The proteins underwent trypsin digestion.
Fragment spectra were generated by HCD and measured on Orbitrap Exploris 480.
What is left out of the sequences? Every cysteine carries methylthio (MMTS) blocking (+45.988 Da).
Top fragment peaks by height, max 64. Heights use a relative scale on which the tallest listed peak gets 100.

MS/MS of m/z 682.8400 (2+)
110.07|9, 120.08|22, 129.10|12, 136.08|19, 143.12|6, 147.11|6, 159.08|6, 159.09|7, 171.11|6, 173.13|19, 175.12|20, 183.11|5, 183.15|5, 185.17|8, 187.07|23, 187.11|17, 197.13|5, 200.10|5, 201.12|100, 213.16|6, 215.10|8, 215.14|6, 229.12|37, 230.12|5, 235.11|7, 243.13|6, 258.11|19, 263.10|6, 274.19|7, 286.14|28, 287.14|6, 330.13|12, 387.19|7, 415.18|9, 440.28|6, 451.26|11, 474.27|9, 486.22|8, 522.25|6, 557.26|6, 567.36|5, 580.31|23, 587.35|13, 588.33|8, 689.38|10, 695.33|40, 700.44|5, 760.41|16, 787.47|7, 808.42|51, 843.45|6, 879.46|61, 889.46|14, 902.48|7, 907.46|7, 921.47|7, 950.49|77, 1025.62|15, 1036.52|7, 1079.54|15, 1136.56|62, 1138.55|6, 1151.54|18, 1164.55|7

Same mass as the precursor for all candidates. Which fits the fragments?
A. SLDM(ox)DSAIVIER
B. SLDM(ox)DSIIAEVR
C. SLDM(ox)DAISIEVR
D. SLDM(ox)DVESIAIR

B, peptide SLDM(ox)DSIIAEVR. The b and y ion matches total 6 for A, 8 for B, 6 for C and 5 for D.

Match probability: 99%
Ion assignments:
- a2, 173.13
- y1, 175.12
- b2-H2O, 183.11
- b2, 201.12
- y2, 274.19
- y4, 474.27
- y5, 587.35
- y6, 700.44
- y7, 787.47
- y10, 1164.55
Probably mixed in: DVDFEATWGAVR (2+), giving b2 215.10, b3 330.13, y7 760.41, y8 889.46, y9 1036.52, y10 1151.54